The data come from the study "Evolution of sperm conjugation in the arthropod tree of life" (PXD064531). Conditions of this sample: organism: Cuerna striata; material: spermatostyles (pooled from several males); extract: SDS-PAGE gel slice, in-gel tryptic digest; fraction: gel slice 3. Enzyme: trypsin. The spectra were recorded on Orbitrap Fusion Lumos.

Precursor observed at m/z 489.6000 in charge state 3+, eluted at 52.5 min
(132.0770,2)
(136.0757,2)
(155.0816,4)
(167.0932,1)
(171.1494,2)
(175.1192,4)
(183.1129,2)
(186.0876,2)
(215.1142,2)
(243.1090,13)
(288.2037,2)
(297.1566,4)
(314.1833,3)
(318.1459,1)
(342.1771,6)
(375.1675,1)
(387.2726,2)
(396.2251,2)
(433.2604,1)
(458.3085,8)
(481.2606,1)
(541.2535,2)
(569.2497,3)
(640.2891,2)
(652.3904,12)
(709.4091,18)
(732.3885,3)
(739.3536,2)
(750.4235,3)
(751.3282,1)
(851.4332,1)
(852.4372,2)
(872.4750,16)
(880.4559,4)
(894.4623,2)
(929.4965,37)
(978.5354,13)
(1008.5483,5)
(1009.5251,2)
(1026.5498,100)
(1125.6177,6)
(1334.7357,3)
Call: GGQVVPGYGH[Carbamidomethyl]AVLR
Estimated probability: 90%
Theoretical neutral mass: 1465.7790 Da
Backbone bonds with an ion: 11 of 13
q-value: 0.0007
Peak identities: 175.1192 = y1 +R; 288.2037 = y2 +L; 387.2726 = y3 +V; 458.3085 = y4 +A; 652.3904 = y5 +H[Carbamidomethyl]; 709.4091 = y6 +G; 872.4750 = y7 +Y; 929.4965 = y8 +G; 1026.5498 = y9 +P; 1125.6177 = y10 +V; 243.1090 = b3 +GGQ; 342.1771 = b4 +V; 1009.5251 = y9-NH3; 215.1142 = a3; 314.1833 = a4; 155.0816 = internal PG; 186.0876 = internal GQ; 318.1459 = internal PGY; 375.1675 = internal PGYG; 569.2497 = internal PGYGH[Carbamidomethyl]; 640.2891 = internal PGYGH[Carbamidomethyl]A; 136.0757 = imm. Y